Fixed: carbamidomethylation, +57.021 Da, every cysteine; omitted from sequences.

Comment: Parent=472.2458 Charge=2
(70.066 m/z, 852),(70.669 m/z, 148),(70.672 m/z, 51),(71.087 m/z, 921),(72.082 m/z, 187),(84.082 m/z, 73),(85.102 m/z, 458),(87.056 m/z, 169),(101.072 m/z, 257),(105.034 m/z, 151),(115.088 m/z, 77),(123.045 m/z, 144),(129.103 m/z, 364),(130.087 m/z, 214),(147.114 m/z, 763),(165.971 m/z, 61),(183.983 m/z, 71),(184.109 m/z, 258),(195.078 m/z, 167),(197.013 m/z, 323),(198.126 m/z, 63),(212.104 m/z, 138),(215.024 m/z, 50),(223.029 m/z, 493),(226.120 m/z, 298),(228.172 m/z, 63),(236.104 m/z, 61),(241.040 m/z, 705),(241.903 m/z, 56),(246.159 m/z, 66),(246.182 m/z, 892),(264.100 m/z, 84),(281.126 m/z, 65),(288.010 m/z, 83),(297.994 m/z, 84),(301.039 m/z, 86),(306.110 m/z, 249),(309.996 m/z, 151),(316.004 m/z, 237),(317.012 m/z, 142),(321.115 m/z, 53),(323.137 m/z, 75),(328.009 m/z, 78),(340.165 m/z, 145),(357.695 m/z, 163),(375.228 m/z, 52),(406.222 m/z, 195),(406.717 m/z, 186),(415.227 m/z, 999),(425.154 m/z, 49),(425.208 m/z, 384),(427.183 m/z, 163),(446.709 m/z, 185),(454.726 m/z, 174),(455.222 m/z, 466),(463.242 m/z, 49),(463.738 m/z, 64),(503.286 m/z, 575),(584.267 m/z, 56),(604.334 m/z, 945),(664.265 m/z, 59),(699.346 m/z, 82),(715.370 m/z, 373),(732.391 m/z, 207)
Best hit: NPQTGAEVK
Certainty: 99%
Formula: C39H66N12O15 | Calculated mass: 942.4771 Da | Share of listed intensity explained: 57% | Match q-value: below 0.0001 | Neutral mass: 942.477 Da
What each peak is: immonium P = 70.07 | immonium V = 72.08 | immonium K-17 = 84.08 | a1 = 87.06 | immonium Q = 101.07 | y1-18 = 129.10 | y1-17 = 130.09 | y1 = 147.11 | a2 = 184.11 | b2-17 = 195.08 | PQ-28 internal = 198.13 | b2 = 212.10 | PQ internal = 226.12 | y2-18 = 228.17 | y2 = 246.18 | b3-17 = 323.14 | b3 = 340.17 | y7-18^2+ = 357.70 | y3 = 375.23 | y8-18^2+ = 406.22 | y8-17^2+ = 406.72 | y8^2+ = 415.23 | prec-18^2+ = 463.24 | prec-17^2+ = 463.74 | y5 = 503.29 | PQTGAE internal = 584.27 | y6 = 604.33 | y7-17 = 715.37 | y7 = 732.39

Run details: Protein cleavage by trypsin. Measured on Q Exactive.